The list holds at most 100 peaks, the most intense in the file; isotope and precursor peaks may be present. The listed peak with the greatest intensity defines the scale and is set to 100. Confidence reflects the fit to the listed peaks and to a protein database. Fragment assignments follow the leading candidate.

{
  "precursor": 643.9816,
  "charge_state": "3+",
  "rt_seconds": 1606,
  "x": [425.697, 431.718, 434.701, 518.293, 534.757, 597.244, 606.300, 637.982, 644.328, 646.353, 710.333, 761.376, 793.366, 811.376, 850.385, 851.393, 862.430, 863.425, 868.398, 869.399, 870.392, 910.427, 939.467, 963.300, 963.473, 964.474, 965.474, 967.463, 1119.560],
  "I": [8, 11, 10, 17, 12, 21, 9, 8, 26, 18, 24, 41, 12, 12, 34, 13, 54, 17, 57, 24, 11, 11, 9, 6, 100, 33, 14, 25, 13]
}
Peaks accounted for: 518.29 -> y3 +K[GG]EK, 646.35 -> y4 +Q, 761.38 -> y5 +D, 862.43 -> y6 +T, 431.72 -> y6²⁺, 963.47 -> y7 +T, 1119.56 -> y9 +GV, 597.24 -> b6, 710.33 -> b7 +L, 811.38 -> b8 +T, 868.40 -> b9 +G, 434.70 -> b9²⁺, 967.46 -> b10 +V, 534.76 -> b11²⁺ +T, 793.37 -> b8-H2O, 850.39 -> b9-H2O, 425.70 -> b9-H2O²⁺, 939.47 -> a10, 637.98 -> precursor-H2O³⁺, 965.47 -> precursor²⁺, 851.39 -> b9-H2O 13C, 869.40 -> b9 13C, 964.47 -> y7 13C
Peptide: MAHEGALTGVTTDQK[GG]EK
Confidence in the match: firm, 99%
Also possible: -
Intensity explained: 88% | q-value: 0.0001 | From protein: Titin (Ttn, A2ASS6) | Protein positions: 1828-1844 | Measured neutral mass: 1928.923 Da | Residues the ladder does not order: M1-A6, K15-K17

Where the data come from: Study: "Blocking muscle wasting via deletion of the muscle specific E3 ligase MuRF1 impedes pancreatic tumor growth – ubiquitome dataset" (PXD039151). Sample from Mus musculus. Tibialis anterior muscles pooled per group (3-6 mice), proteins extracted and trypsin digested, diGly (K-ε-GG) peptides enriched with the PTMScan Ubiquitin Remnant Motif kit, LC-MS/MS on Orbitrap Fusion Lumos. Experimental condition: material: tibialis anterior muscle (pooled); extract: diGly (K-ε-GG) ubiquitin remnant peptide enrichment. Proteolysis: trypsin. Spectra from Orbitrap Fusion Lumos, fragmentation method HCD.